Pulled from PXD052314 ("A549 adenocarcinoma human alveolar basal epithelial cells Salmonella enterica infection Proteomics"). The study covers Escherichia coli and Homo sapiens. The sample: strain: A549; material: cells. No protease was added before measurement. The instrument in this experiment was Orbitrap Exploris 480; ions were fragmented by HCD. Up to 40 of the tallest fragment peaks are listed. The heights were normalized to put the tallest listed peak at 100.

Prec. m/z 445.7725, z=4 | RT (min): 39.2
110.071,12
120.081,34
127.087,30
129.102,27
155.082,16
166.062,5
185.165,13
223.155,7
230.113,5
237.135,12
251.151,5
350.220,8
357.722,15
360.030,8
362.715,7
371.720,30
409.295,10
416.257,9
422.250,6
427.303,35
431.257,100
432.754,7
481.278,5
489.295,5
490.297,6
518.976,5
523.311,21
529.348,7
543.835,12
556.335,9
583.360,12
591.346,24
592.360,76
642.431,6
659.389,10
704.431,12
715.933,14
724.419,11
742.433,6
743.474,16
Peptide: IVHIIEKDKITTRTL
Confidence in the match: confident, 99%
Alternative assignments: nothing close
Molecular formula: C80H142N22O23
Matched intensity: 20%
Bond coverage: 7 of 14
Protein match: Proteasome subunit beta type-3 (PSMB3, P49720)
Residues: 186-200
Protein's organism: Homo sapiens
Interpreted peaks: 110.07 immonium H, 185.17 a2, 350.22 b3, 490.30 y4, 523.31 y13^3+, 556.34 y14^3+, 591.35 y5, 659.39 y11^2+, 704.43 y6, 715.93 y12^2+